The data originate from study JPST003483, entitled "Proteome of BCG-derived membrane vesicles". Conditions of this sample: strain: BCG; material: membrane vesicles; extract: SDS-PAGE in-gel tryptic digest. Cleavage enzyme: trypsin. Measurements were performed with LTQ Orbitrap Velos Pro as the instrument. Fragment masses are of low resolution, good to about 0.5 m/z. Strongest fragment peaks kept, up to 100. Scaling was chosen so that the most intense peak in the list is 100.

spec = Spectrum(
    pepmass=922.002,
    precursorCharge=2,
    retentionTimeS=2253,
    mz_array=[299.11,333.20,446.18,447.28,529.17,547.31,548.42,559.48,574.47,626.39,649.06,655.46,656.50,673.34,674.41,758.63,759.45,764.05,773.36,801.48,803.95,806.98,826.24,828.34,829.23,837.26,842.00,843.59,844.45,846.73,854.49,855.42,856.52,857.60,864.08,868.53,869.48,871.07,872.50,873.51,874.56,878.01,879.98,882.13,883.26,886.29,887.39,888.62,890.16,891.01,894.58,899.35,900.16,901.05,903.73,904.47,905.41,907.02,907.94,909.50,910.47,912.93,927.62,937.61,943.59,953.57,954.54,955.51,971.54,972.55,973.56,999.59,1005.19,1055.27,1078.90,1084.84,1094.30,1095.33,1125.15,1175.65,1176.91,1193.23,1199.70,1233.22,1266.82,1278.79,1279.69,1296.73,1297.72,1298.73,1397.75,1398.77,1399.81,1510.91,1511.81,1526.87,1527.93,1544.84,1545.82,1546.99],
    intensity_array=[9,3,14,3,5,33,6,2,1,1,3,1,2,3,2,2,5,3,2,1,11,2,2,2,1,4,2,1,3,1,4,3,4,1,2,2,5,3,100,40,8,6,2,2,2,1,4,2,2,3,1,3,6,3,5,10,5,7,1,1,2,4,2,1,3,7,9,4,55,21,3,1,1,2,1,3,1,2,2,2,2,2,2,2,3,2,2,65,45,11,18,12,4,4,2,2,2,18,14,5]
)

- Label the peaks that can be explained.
  - 299.11: b(2)
- 333.20: y(3)
- 446.18: b(3) or y(4)
- 547.31: b(4)
- 548.42: b(4) isotope
- 649.06: y(12)++
- 759.45: b(6)
- 844.45: a(7)
- 872.50: y(8) or b(7)
- 943.59: a(8)
- 954.54: b(8)-NH3 or y(9)-NH3
- 971.54: y(9)
- 972.55: y(9) isotope
- 1199.70: y(11)
- 1278.79: y(12)-H2O
- 1296.73: y(12)
- 1297.72: y(12) isotope
- 1397.75: y(13) or b(12)
- 1510.91: b(13)
- 1511.81: b(13) isotope
- 1526.87: y(14)-H2O
- 1527.93: y(14)-H2O isotope
- 1544.84: y(14)
- 1545.82: y(14) isotope

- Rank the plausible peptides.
  [Carbamidomethyl]-IQFTPDLVPTDIIGTR (very likely)

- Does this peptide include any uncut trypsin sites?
  Count: 0.

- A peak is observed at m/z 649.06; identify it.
  The signal at m/z 649.06 corresponds to y(12)++, namely the last 12 residues (PDLVPTDIIGTR), charge 2+.